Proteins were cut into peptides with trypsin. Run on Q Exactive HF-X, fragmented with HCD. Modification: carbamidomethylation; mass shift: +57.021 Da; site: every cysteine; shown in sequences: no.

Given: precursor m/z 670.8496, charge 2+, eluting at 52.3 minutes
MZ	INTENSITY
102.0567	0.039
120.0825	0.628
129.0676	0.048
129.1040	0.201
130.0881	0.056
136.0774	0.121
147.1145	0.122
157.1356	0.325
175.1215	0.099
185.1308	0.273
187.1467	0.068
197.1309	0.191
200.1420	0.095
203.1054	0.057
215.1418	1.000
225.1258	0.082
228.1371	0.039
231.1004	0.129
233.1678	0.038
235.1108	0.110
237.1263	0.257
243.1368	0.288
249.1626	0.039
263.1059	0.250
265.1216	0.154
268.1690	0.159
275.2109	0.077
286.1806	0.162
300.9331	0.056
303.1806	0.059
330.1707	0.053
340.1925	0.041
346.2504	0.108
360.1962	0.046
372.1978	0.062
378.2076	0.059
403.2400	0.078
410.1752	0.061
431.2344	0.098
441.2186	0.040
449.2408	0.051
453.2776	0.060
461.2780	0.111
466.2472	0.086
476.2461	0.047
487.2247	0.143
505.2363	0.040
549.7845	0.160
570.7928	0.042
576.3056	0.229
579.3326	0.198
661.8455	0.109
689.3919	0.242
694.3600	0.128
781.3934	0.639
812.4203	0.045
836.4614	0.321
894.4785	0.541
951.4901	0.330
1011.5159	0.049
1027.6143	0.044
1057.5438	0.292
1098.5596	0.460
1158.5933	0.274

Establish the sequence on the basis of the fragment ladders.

In neutral form, the 2+ precursor at m/z 670.8496 has a mass of 1339.685 Da.

y ions in order from the C-terminus, measured from water plus a proton (19.018):
y1 147.1145: +128.0967 = K
y2 275.2109: +128.0964 = K
y3 346.2504: +71.0395 = A
y4 461.2780: +115.0276 = D
y5 576.3056: +115.0276 = D
y6 689.3919: +113.0863 = L/I
y7 836.4614: +147.0695 = F
y8 951.4901: +115.0287 = D
y9 1098.5596: +147.0695 = F
Intact peptide (MH+) less the final y ion: 242.13 = a gap, perhaps E + L/I, or K + N

b ladder as read from the N-terminus, with a proton (1.007) as the base:
b2 243.1368: +242.1295 = a gap, perhaps E + L/I, or K + N
b4 505.2363: +262.0995 = a gap, perhaps D + F, or M + M

Reading, N- to C-terminus: (242.1295 Da)FDFLDDAKK (unresolved stretches are given as masses). L = Leu or Ile.

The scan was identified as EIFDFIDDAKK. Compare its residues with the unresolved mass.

The gap of 242.1295 is EI, calculated 242.127.
The peptide's calculated mass is 1339.666 Da.

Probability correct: 0.99
Labelled peaks:
- 147.11: y1 +K
- 275.21: y2 +K
- 346.25: y3 +A
- 461.28: y4 +D
- 576.31: y5 +D
- 689.39: y6 +I
- 836.46: y7 +F
- 951.49: y8 +D
- 476.25: y8 2+
- 1098.56: y9 +F
- 549.78: y9 2+
- 243.14: b2 +EI
- 505.24: b4 +FD
- 129.10: y1-H2O
- 130.09: y1-NH3
- 225.13: b2-H2O
- 372.20: b3-H2O
- 487.22: b4-H2O
- 102.06: a1
- 215.14: a2
- 661.85: prec-H2O 2+
- 200.14: internal-AK
- 235.11: internal-FD-CO
- 263.11: internal-FD
- 410.18: internal-FDF
- 120.08: imm F